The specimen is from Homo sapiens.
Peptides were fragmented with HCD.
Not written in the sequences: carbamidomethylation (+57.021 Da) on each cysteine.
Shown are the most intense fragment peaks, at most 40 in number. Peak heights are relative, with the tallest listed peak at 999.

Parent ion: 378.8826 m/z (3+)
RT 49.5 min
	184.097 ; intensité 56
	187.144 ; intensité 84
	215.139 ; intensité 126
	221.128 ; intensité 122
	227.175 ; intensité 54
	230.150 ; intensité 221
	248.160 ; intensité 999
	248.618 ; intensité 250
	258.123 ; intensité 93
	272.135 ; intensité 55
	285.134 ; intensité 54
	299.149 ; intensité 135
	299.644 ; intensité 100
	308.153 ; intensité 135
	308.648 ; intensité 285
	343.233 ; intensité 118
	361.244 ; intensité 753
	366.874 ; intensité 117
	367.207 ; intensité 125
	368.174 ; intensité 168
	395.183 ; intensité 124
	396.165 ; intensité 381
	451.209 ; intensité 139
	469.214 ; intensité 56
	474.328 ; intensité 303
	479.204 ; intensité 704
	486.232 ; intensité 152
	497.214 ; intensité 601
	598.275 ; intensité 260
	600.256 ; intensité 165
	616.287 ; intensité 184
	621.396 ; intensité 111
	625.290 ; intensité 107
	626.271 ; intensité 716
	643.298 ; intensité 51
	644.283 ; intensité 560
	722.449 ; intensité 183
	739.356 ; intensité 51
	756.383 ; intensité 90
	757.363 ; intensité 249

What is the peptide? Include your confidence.
1. QFHTFLLTK (99%)

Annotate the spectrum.
187.144 -> int(LT-CO), 215.139 -> int(LT), 227.175 -> int(LL), 230.150 -> y2-H2O, 248.160 -> y2, 248.618 -> b4-H2O++, 258.123 -> b2-H2O, 285.134 -> int(FH), 343.233 -> y3-H2O, 361.244 -> y3, 395.183 -> b3-H2O, 396.165 -> b3-NH3, 474.328 -> y4, 497.214 -> b4-NH3, 621.396 -> y5, 643.298 -> b5-H2O, 644.283 -> b5-NH3, 722.449 -> y6, 756.383 -> b6-H2O, 757.363 -> b6-NH3